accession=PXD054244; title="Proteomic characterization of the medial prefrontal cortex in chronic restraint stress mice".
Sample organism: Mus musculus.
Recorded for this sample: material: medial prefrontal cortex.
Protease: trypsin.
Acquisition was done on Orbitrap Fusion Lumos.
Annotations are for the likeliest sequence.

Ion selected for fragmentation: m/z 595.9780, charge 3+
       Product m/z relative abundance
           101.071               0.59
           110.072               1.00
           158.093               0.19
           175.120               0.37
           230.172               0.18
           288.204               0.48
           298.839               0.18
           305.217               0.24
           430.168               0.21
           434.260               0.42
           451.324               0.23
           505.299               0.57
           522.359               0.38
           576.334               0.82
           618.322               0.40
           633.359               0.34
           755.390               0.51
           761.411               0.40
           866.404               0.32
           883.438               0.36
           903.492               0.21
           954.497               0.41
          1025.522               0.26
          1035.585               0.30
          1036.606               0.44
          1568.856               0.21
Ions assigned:
ion	m/z
immonium Q	101.071
immonium H	110.072
y1-NH3	158.093
y1	175.120
y2	288.204
whole tag	305.217
b1	434.260
b2	505.299
b3	576.334
y5	618.322
b4	633.359
y6	755.390
b5	761.411
y7-NH3	866.404
y7	883.438
b7	903.492
y8	954.497
y9	1025.522
Possible peptides:
  [TMTpro]-EAAGQAAQHNSELR (0.99)
PTMs: a TMTpro tag on the N-terminus | Chemical formula: C67[13C]7H121N23[15N]2O26 | Error: +1.8 ppm | Explained intensity: 79% | Backbone bonds with an ion: 11 of 13 | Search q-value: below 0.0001 | Source protein: GRIP and coiled-coil domain-containing protein 2 (Gcc2, Q8CHG3) | Residues: 624-637 | Species: Mus musculus | Precursor neutral mass: 1784.912 Da | Residues whose order the peaks leave open: N10-E12